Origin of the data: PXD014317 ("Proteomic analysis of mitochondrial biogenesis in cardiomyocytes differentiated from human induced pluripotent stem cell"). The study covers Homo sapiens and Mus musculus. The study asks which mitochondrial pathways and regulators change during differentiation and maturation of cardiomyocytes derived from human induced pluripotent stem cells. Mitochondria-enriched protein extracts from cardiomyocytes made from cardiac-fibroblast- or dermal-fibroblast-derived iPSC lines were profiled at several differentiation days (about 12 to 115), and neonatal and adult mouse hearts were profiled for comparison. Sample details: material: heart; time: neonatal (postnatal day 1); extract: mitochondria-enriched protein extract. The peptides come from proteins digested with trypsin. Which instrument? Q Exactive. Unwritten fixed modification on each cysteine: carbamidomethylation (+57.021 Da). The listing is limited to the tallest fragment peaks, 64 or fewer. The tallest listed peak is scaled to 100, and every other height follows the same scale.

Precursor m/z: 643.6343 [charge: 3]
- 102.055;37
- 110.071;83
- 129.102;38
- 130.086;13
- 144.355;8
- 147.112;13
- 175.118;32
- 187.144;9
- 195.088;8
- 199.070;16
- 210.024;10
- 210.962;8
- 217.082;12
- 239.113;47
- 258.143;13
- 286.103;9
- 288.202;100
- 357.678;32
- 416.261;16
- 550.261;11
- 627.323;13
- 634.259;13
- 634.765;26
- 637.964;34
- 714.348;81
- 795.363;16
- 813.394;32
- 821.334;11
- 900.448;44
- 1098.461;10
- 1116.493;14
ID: HTLSESSASESVSSHDIR (0.90)
Mods: none | Formula: C77H125N25O33 | Precursor error: -3.2 ppm | Explained intensity: 70% | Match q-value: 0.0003 | Measured neutral mass: 1927.881 Da | Order taken from the database: H1-T2, L3-E10, S11-V12, S14-D16
Interpreted peaks:
102.055: immonium E
110.071: immonium H
175.118: y1
199.070: SE-H2O internal
217.082: SE internal
239.113: b2
288.202: y2
357.678: y6²⁺
550.261: b5-H2O
627.323: y5
637.964: precursor-NH3³⁺
714.348: y6
795.363: b8-H2O
900.448: y8
1098.461: b11-H2O